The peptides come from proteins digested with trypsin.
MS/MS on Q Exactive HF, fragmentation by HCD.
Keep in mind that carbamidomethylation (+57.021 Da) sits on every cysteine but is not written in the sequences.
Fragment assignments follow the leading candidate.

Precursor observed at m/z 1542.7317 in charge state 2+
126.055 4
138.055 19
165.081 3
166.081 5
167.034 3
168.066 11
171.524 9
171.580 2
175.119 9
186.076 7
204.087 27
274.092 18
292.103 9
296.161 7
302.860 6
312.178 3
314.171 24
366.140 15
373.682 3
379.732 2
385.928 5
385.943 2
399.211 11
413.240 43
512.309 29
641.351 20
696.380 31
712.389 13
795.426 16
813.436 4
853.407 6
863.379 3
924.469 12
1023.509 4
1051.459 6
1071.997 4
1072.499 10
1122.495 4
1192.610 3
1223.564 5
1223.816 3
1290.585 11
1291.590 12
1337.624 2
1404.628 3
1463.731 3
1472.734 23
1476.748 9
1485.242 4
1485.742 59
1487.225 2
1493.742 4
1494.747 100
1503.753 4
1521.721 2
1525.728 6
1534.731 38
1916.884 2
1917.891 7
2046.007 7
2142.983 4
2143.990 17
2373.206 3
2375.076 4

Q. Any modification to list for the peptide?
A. Yes. On the peptide: acetylation on the N-terminus and phosphorylation on S24.

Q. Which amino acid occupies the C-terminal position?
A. Arginine (R).

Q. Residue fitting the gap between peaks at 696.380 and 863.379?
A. It works out to 166.999, which fits serine (S) with phosphorylation (residue mass 166.998).

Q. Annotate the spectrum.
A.
ion	m/z
y1 +R	175.119
y2 +H	312.178
y3 +S	399.211
y6 +PSL	696.380
y7 +S[+79.9663]	863.379
y9 +ST	1051.459
y10 +A	1122.495
y12 +PA	1290.585
y13 +N	1404.628
y19	1916.884
y21 +PE	2142.983
y21(2+)	1071.997
b3 +[+42.0106]-ATV	314.171
b4 +V	413.240
b5 +V	512.309
b6 +E	641.351
b7 +A	712.389
b8 +T	813.436
y12-H3PO4	1192.610
b3-H2O	296.161
b8-H2O	795.426
b9-H2O	924.469
precursor-H3PO4(2+)	1493.742
y12+i	1291.590

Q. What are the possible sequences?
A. [+42.0106]-ATVVVEATEPEPSGSIANPAASTS[+79.9663]PSLSHR
Match probability: 98%

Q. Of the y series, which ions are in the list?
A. y1, y2, y3, y6, y7, y9, y10, y12, y13, y19 and y21.

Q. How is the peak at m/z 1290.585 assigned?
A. Ion: y12. m/z: 1290.585. Corresponds to the last 12 residues (PAASTSPSLSHR), charge 1+.

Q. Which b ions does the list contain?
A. b3, b4, b5, b6, b7 and b8.

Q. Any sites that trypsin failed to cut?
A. No site was missed.